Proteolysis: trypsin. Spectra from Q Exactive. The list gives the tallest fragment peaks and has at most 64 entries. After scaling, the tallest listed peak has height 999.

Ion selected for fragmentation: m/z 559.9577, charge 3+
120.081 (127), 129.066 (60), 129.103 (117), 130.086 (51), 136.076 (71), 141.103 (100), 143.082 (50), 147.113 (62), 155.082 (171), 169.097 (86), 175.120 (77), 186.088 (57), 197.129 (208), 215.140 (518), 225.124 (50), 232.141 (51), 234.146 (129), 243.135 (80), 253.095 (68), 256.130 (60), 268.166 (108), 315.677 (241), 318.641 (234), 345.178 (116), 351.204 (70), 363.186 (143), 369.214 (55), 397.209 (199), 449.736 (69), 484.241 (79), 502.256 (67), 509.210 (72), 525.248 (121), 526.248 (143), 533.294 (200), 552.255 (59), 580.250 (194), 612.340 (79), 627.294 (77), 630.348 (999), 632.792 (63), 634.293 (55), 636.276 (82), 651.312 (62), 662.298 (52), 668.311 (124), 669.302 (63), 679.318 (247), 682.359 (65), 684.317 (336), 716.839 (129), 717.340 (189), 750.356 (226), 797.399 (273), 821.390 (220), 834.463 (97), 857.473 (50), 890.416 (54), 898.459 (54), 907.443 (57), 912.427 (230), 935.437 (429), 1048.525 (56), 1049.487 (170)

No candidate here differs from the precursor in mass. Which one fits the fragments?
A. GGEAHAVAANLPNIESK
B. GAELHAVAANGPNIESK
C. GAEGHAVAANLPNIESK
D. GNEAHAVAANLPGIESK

Option D: GNEAHAVAANLPGIESK. b and y ions matched to peaks: 4 for A, 4 for B, 5 for C and 14 for D.

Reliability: 0.99
Fragment matches:
y1-H2O 129.103
y1-NH3 130.086
internal AA 143.082
y1 147.113
internal PG 155.082
internal AN 186.088
y2 234.146
internal LPG 268.166
y6++ 315.677
y3-H2O 345.178
y3 363.186
internal PGIE 397.209
internal PGIES 484.241
b5 509.210
y5 533.294
a6 552.255
b6 580.250
y6-H2O 612.340
y6 630.348
b7-NH3 662.298
b7 679.318
b8 750.356
b9 821.390
y8 857.473
a10 907.443
b10 935.437
b11 1048.525
Looks chimeric with: ELPASQHDLGTYMGR/3 at m/z 558.94, with y1 175.120, y2 232.141, b2 243.135, y4 526.248, y5 627.294, y6 684.317, y7 797.399, y8 912.427, y9 1049.487